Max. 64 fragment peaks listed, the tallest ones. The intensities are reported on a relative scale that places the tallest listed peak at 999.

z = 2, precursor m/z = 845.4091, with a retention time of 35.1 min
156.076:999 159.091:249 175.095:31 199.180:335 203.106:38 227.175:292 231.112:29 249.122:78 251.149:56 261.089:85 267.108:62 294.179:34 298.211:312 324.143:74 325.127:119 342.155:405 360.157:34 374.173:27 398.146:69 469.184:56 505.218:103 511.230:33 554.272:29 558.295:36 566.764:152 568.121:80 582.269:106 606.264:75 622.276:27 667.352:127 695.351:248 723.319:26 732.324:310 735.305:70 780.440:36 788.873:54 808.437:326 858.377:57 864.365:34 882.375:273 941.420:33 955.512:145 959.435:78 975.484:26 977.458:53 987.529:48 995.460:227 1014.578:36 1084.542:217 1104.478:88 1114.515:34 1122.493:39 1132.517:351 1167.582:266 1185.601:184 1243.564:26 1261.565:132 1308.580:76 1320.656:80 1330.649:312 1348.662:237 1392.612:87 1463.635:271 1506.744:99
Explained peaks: y1 = 156.076 | immonium W = 159.091 | a2 = 199.180 | b2 = 227.175 | int(HL) = 251.149 | int(ME) = 261.089 | int(EH) = 267.108 | b3 = 298.211 | y2-H2O = 324.143 | y2 = 342.155 | int(MEH) = 398.146 | int(AMEH) = 469.184 | y3 = 505.218 | int(MEHL) = 511.230 | b5 = 558.295 | y8^2 = 566.764 | y4 = 606.264 | y9-H2O^2 = 622.276 | b6 = 695.351 | y11-H2O^2 = 723.319 | y11^2 = 732.324 | y5 = 735.305 | a7 = 780.440 | y12^2 = 788.873 | b7 = 808.437 | y6-H2O = 864.365 | y6 = 882.375 | b8 = 955.512 | y7-H2O = 977.458 | y7 = 995.460 | b9 = 1084.542 | y8-H2O = 1114.515 | y8 = 1132.517 | b10-H2O = 1167.582 | b10 = 1185.601 | y9-H2O = 1243.564 | y9 = 1261.565 | a11 = 1320.656 | b11-H2O = 1330.649 | b11 = 1348.662 | y10 = 1392.612 | y11 = 1463.635
Ranked matches: {"LIAMEHLFETYWH": 0.99}
Modifications: none
Chemical formula: C81H112N18O20S
Theoretical neutral mass: 1688.8021 Da
Explained intensity: 85%
Cleavages seen: 12 of 12
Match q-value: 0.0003
Peptide ends: one end was not made by the enzyme

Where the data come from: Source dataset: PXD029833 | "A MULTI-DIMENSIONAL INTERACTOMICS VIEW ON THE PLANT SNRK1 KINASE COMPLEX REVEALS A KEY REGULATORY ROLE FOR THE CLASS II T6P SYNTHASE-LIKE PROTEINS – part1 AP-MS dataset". The sample material stems from Arabidopsis thaliana. The digestion used trypsin.